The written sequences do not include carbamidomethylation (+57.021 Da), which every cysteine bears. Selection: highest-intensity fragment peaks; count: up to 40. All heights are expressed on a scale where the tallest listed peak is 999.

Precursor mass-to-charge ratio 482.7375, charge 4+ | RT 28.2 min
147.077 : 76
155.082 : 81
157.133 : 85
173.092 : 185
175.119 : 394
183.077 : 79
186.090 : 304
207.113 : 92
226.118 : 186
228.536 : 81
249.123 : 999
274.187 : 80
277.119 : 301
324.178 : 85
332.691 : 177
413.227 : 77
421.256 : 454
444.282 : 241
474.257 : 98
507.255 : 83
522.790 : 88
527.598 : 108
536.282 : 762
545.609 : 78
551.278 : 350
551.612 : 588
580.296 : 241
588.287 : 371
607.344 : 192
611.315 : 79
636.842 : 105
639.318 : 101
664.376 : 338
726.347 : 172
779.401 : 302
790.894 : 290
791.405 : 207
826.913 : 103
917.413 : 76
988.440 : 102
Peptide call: FEAGQRPESFDKDFVR (very high)
PTMs: none
Molecular formula: C86H126N24O27
Calculated monoisotopic mass: 1926.9224 Da
Error: -0.8 ppm
Explained intensity: 61%
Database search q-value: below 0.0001
Protein match: Putative phosphoribosylaminoimidazole-succinocarboxamide synthase 2 (purC2, Q9A3G2)
Residues: 241-256
Organism: Caulobacter vibrioides
Measured neutral mass: 1926.921 Da
Annotated peaks:
249.12,a2
536.28,y4
551.61,y14^3 M+1
421.26,y3
175.12,y1
551.28,y14^3
664.38,y5
779.40,y6
277.12,b2
790.89,y13^2
332.69,y5^2
527.60,y13^3
324.18,y5-NH3^2
507.26,y8^2
274.19,y2
413.23,internal AGQR

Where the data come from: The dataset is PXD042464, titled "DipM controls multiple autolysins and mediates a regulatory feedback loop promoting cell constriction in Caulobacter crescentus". The sample originates from Caulobacter vibrioides. Formaldehyde-crosslinked cells grown in M2G with xylose were lysed (French press, Triton X-100), anti-FLAG magnetic bead pull-down, on-bead trypsin digestion, C18 cleanup, LC-MS/MS on Q Exactive Plus. The sample: strain: NA1000 derivative; material: cells; extract: anti-FLAG co-immunoprecipitation after formaldehyde crosslinking. The digestion used trypsin. Spectra were recorded on Q Exactive Plus using HCD fragmentation.